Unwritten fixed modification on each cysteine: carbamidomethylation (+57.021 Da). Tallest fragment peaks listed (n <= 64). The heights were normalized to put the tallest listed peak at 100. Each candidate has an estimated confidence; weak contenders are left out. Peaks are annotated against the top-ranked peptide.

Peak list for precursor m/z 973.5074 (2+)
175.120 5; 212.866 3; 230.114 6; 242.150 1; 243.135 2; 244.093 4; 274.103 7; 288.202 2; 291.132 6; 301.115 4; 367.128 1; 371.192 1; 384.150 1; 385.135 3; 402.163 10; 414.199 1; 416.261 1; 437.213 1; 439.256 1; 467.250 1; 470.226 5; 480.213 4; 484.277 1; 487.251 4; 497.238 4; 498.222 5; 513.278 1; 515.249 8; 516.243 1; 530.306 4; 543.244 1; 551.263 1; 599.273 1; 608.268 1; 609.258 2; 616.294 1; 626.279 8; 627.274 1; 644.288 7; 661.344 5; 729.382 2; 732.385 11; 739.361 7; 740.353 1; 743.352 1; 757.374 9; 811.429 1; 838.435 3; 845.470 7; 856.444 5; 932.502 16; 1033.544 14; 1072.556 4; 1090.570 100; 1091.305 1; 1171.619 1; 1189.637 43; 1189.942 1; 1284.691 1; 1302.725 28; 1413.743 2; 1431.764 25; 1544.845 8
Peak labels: 175.120 [y1 +R] | 288.202 [y2 +L] | 416.261 [y3 +Q] | 530.306 [y4 +N] | 661.344 [y5 +M] | 732.385 [y6 +A] | 845.470 [y7 +L] | 932.502 [y8 +S] | 1033.544 [y9 +T] | 1090.570 [y10 +G] | 1189.637 [y11 +V] | 1302.725 [y12 +L] | 1431.764 [y13 +E] | 1544.845 [y14 +L] | 274.103 [b3 +TGD] | 402.163 [b4 +Q] | 515.249 [b5 +L] | 644.288 [b6 +E] | 757.374 [b7 +L] | 856.444 [b8 +V] | 513.278 [y4-NH3] | 1072.556 [y10-H2O] | 1171.619 [y11-H2O] | 1413.743 [y13-H2O] | 384.150 [b4-H2O] | 385.135 [b4-NH3] | 497.238 [b5-H2O] | 498.222 [b5-NH3] | 626.279 [b6-H2O] | 739.361 [b7-H2O] | 740.353 [b7-NH3] | 838.435 [b8-H2O] | 487.251 [a5] | 616.294 [a6] | 729.382 [a7] | 242.150 [int QL] | 243.135 [int LE] | 244.093 [int DQ] | 301.115 [int GDQ] | 371.192 [int QLE] | 414.199 [int GDQL] | 484.277 [int QLEL]
Potential peptides:
  TGDQLELVGTSLAMNQLR - very high, 99%
Modified residues: none | Monoisotopic mass: 1944.9939 Da | Explained intensity: 90% | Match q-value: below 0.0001 | Protein match: NtrX, nitrogen regulation protein NtrX (ntrX, Q57D23) | Species: Brucella abortus | Observed mass: 1945.000 Da | Order not shown by the fragments: T1-D3

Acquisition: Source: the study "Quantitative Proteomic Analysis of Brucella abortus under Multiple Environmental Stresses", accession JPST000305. Sample species: Brucella abortus. Peptides were produced with trypsin as the protease. Acquired on Q Exactive.